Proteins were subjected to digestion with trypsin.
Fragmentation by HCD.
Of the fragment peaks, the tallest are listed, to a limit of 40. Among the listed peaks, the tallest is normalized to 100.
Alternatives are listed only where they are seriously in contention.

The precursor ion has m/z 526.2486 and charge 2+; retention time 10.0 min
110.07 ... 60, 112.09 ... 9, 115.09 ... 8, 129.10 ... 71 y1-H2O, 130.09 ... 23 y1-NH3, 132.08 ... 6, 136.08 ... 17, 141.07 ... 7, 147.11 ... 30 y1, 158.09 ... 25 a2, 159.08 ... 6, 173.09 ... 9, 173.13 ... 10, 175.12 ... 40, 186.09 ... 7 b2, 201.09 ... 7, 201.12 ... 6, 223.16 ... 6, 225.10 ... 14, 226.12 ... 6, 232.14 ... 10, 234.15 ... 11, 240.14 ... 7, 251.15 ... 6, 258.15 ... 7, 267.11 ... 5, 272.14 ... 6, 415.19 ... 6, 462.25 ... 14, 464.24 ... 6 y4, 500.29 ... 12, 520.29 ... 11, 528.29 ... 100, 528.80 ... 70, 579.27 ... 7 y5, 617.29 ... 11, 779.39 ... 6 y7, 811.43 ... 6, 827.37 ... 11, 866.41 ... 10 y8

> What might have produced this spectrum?
NASSIDESTK (prob. 0.99)